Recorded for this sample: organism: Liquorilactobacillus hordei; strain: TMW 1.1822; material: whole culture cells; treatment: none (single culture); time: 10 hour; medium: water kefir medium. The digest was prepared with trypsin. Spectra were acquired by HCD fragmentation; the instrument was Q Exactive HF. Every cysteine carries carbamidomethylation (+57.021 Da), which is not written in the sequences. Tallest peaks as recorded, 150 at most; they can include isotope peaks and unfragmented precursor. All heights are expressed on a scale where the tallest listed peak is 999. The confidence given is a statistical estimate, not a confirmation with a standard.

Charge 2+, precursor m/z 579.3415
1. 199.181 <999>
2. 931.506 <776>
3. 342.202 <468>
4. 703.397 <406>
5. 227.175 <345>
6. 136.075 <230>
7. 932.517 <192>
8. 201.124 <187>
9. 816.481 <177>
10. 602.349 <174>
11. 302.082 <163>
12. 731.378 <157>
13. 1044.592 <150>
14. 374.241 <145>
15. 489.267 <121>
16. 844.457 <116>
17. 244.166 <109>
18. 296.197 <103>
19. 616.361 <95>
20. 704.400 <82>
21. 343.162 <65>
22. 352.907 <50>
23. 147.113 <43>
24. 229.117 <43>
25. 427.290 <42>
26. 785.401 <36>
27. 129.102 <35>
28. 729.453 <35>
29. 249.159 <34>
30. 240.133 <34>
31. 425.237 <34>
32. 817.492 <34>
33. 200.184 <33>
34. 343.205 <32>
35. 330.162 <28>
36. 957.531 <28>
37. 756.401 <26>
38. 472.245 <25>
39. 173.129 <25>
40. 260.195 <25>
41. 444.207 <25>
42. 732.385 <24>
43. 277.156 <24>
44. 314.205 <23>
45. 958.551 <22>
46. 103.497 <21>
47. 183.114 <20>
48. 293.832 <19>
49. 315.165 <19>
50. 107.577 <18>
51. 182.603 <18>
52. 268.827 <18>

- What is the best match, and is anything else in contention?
  LLDITIDNIK
P(correct): 99%
Runners-up: none in contention

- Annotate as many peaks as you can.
  147.113 [y_1], 260.195 [y_2], 374.241 [y_3], 489.267 [y_4], 602.349 [y_5], 703.397 [y_6], 816.481 [y_7], 931.506 [y_8], 1044.592 [y_9], 227.175 [b_2], 342.202 [b_3], 129.102 [y_1-H2O], 472.245 [y_4-NH3], 199.181 [a_2], 314.205 [a_3], 201.124 [int LD-CO], 229.117 [int LD], 343.162 [int IDN], 444.207 [int TIDN], 200.184 [a_2 isotope], 343.205 [b_3 isotope], 704.400 [y_6 isotope], 817.492 [y_7 isotope], 932.517 [y_8 isotope]

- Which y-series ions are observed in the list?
  y1, y2, y3, y4, y5, y6, y7, y8 and y9.